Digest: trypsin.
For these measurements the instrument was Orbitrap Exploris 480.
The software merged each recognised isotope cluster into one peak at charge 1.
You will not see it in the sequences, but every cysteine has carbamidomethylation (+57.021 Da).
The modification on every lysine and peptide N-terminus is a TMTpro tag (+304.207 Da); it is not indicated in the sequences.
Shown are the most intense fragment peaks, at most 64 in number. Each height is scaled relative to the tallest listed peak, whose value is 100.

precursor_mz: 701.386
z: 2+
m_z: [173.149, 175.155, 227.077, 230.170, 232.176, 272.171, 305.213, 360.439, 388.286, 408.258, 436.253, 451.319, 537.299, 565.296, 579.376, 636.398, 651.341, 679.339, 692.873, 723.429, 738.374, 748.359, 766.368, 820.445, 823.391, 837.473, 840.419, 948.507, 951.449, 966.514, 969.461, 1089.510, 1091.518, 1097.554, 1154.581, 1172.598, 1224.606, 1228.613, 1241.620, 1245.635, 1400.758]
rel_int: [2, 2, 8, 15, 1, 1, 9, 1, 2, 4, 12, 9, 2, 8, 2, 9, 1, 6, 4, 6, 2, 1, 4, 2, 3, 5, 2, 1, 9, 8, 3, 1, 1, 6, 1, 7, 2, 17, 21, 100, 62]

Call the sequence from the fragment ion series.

Precursor record: m/z 701.386 | charge 2+ | neutral mass 1400.757 Da.

The y-ion series, read from the C-terminus, with a start of 19.018 (water plus a proton):
y1 451.319: +432.301 = K(+304.21)
y2 579.376: +128.057 = Q
y3 636.398: +57.022 = G
y4 723.429: +87.031 = S
y5 837.473: +114.044 = N
y6 966.514: +129.041 = E
From: last y ion; to: whole peptide (MH+); difference: 435.25 = M with the terminal +304.21

We read the b series from the N-terminus, starting from a proton (1.007):
b1 436.253: +435.246 = M with the terminal +304.21
b2 565.296: +129.043 = E
b3 679.339: +114.043 = N
b4 766.368: +87.029 = S
b5 823.391: +57.023 = G
b6 951.449: +128.058 = Q
MH+ - H2O - last b ion: 432.31 = K(+304.21)

The spectrum matches MENSGQK, whose calculated mass is 1400.758 Da.

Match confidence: confident, 99%
Identified fragments: intact tag 305.213, a1 408.258, b1 436.253, y1 451.319, a2 537.299, b2 565.296, y2 579.376, y3 636.398, a3 651.341, b3 679.339, prec-NH3^2 692.873, y4 723.429, a4 738.374, b4-H2O 748.359, b4 766.368, y5-NH3 820.445, b5 823.391, y5 837.473, y6-H2O 948.507, b6 951.449, y6 966.514